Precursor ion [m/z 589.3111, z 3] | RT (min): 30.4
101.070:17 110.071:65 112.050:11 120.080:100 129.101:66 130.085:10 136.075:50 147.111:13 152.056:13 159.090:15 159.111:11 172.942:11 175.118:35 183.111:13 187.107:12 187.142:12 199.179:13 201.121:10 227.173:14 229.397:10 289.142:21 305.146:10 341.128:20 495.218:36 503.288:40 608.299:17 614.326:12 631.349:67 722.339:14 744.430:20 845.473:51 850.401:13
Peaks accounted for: 631.35 is y6, 110.07 is immonium H, 845.47 is y8, 503.29 is y5, 495.22 is b4, 175.12 is y1, 744.43 is y7, 101.07 is immonium Q, 608.30 is b5, 722.34 is b6, 850.40 is b7, 614.33 is y6-NH3
Candidate sequences:
1. HEEVINQATIQSALGR (confidence 99%)
Mods: none
Monoisotopic mass: 1764.9119 Da
Error: -0.2 ppm
Protein: Protein translocase subunit SecD (secD, Q9KTY7)
Precursor neutral mass: 1764.911 Da

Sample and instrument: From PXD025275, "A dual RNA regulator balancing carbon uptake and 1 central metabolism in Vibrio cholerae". Taxonomy: Vibrio cholerae O1 biovar El Tor str. N16961. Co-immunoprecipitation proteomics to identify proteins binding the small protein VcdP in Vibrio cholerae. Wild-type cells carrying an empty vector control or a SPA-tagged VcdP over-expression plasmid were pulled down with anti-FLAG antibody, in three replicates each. Experimental condition: material: cell lysate immunoprecipitate; genotype: wild type with SPA-tagged vcdP over-expression plasmid; treatment: anti-FLAG pull-down; medium: LB; time: mid-log phase. Digestion: trypsin. Fragment spectra were generated by HCD and measured on Q Exactive Plus.